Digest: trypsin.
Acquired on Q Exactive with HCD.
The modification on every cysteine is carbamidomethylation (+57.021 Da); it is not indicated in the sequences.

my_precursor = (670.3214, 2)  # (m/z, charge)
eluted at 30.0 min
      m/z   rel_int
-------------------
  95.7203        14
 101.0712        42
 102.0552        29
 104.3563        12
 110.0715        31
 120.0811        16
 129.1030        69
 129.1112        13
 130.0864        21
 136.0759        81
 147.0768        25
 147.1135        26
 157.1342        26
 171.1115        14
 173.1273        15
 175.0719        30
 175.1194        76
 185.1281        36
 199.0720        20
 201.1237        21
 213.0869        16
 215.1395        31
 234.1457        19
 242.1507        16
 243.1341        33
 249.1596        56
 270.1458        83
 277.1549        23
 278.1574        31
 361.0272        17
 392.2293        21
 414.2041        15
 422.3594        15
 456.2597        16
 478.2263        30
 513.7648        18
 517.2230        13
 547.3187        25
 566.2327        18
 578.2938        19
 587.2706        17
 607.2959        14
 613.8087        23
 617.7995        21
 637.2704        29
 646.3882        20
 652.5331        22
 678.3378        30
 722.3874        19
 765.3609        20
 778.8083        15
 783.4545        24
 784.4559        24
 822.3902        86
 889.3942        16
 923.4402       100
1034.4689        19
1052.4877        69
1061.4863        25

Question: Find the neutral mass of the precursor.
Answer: Take the m/z, subtract 1.00728, multiply what remains by 2, and you get 1338.628 Da.

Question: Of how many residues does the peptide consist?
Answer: It has 13 residues.

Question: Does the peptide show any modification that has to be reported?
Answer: The answer is no.

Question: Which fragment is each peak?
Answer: 102.0552 is immonium E; 147.0768 is a2; 175.0719 is b2; 175.1194 is y1; 270.1458 is b3-H2O; 478.2263 is y4; 617.7995 is y12-H2O^2+; 678.3378 is y6; 765.3609 is y7; 822.3902 is y8; 923.4402 is y9; 1034.4689 is y10-H2O; 1052.4877 is y10

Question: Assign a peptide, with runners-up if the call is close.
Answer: SSLETGSSLSTDR - 99%

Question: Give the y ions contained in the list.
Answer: y1, y4, y6, y7, y8, y9 and y10.

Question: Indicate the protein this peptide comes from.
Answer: IQ motif and Sec7 domain 1 (Iqsec1, A0A1D5RM83), residues 98 to 110.

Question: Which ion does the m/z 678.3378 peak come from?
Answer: The ion y6 gives the peak at m/z 678.3378; it corresponds to the last 6 residues (SLSTDR), charge 1+.